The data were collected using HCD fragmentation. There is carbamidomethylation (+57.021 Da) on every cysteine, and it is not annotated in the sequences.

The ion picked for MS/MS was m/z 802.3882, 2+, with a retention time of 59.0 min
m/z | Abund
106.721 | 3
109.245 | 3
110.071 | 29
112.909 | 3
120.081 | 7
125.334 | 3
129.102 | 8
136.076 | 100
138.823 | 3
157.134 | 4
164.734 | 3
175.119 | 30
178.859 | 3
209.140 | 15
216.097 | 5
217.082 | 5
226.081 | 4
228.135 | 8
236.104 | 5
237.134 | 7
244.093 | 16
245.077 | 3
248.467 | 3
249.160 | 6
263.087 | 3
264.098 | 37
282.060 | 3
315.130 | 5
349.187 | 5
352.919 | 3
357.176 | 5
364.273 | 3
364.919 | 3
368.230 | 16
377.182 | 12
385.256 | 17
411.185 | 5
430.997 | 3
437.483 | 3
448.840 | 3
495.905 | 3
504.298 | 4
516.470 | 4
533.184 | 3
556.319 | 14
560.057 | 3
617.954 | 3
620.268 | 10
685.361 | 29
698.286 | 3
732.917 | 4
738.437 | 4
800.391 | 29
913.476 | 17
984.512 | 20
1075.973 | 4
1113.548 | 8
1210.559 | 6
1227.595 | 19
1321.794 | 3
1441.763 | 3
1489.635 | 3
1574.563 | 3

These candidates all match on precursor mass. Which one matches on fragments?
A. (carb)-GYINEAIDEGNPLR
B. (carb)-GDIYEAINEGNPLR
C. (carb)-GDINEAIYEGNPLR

A, namely (carb)-GYINEAIDEGNPLR.

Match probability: 99%
Assignments: 136.076 -> imm. Y; 175.119 -> y1; 216.097 -> internal NE-CO; 217.082 -> internal DE-CO; 226.081 -> internal NE-H2O; 228.135 -> internal IN; 236.104 -> a2; 244.093 -> internal NE; 245.077 -> internal DE; 264.098 -> b2; 315.130 -> internal NEA; 349.187 -> a3; 357.176 -> internal INE; 368.230 -> y3-NH3; 377.182 -> b3; 385.256 -> y3; 556.319 -> y5; 620.268 -> b5; 685.361 -> y6; 800.391 -> y7; 913.476 -> y8; 984.512 -> y9; 1113.548 -> y10; 1210.559 -> y11-NH3; 1227.595 -> y11